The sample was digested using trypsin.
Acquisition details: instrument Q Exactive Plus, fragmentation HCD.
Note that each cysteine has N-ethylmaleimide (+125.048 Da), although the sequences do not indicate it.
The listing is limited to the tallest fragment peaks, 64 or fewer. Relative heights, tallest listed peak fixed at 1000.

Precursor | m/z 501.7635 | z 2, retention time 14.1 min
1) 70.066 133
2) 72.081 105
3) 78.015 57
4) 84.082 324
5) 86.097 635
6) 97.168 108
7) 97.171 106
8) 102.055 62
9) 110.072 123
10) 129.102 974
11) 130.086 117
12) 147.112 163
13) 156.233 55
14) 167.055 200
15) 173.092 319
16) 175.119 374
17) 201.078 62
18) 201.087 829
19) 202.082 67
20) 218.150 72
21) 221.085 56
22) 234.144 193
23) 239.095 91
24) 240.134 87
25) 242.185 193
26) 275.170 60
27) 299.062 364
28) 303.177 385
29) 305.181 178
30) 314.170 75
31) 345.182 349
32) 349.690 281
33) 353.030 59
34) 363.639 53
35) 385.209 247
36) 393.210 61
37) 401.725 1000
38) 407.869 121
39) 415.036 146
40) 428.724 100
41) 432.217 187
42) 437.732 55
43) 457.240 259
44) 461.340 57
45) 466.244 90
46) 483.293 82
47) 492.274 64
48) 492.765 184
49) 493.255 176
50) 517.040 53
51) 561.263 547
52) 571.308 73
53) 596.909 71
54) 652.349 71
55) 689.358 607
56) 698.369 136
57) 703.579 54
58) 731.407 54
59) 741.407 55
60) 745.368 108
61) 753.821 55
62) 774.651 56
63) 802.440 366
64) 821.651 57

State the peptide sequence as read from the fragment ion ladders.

The precursor, m/z 501.7635 with charge state 2+, has neutral mass 1001.512 Da.

The y ions, taken from the C-terminus, build up from water plus a proton (19.018):
y1 175.119: +156.101 = R
y2 303.177: +128.058 = Q
y3 432.217: +129.040 = E
y4 561.263: +129.046 = E
y5 689.358: +128.095 = K
y6 802.440: +113.082 = L/I
Subtracting the last y ion from MH+: 200.08 = a mass that would fit A + E

Beginning at a proton (1.007), read the b ions from the N-terminus:
b2 201.087: +200.080 = a mass that would fit A + E
b3 314.170: +113.083 = L/I
b5 571.308: +257.138 = a mass that would fit E + K, or R + T
Beyond the last b ion, up to the whole peptide (MH+, less water): 413.20 = a gap, left open

From these steps alone: <gap 200.080>LKEEQR. Any L could be I.

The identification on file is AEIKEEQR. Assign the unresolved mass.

AE accounts for the 200.080 gap (calc. 200.080).
Calculated mass 1001.514 Da; observed 1001.512 Da.

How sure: 0.99
Peaks accounted for: 84.082 -> imm(K-NH3); 86.097 -> imm(L/I); 102.055 -> imm(E); 173.092 -> a2; 175.119 -> y1; 201.087 -> b2; 242.185 -> int. IK; 303.177 -> y2; 314.170 -> b3; 345.182 -> y5^2; 393.210 -> y6-NH3^2; 401.725 -> y6^2; 432.217 -> y3; 457.240 -> y7-H2O^2; 466.244 -> y7^2; 493.255 -> prec-NH3^2; 561.263 -> y4; 571.308 -> b5; 689.358 -> y5; 802.440 -> y6